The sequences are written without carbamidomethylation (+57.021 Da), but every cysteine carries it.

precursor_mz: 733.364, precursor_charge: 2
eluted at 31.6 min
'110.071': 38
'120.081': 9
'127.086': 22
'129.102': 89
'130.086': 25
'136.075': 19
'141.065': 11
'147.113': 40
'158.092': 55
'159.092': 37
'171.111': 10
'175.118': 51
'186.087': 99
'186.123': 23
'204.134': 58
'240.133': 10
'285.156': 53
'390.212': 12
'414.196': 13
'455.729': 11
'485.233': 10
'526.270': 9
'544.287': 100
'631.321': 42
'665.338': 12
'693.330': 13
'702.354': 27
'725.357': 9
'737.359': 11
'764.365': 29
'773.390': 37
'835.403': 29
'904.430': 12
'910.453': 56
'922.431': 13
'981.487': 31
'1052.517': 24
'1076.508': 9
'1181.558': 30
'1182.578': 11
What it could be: {"NAVEAAHAASPGWGK": "99%"}
Mods: none
Chemical formula: C64H96N20O20
Monoisotopic mass: 1464.7110 Da
Explained intensity: 86%
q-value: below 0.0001
Protein: Aldehyde dehydrogenase domain-containing protein (DPMN_053372, A0A9D4HNS4)
Observed mass: 1464.713 Da
Residues whose order the peaks leave open: N1-A2, P11-G12
Explained peaks: [(147.11, "y1"), (204.13, "y2"), (390.21, "y3"), (544.29, "y5"), (631.32, "y6"), (702.35, "y7"), (773.39, "y8"), (910.45, "y9"), (455.73, "y9(2+)"), (981.49, "y10"), (1052.52, "y11"), (1181.56, "y12"), (186.09, "b2"), (285.16, "b3"), (414.20, "b4"), (485.23, "b5"), (693.33, "b7"), (764.37, "b8"), (835.40, "b9"), (922.43, "b10"), (1076.51, "b12"), (129.10, "y1-18"), (130.09, "y1-17"), (186.12, "y2-18"), (904.43, "b10-18"), (158.09, "a2"), (665.34, "a7"), (171.11, "internal AV"), (110.07, "Imm-H"), (159.09, "Imm-W")]

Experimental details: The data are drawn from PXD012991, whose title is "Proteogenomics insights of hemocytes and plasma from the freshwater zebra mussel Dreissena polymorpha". Origin (species): Dreissena polymorpha. Proteins run briefly into SDS-PAGE, excised as a single band, trypsin digested; peptides analysed by LC-MS/MS on a Q Exactive HF. Peptides were generated by digestion with trypsin.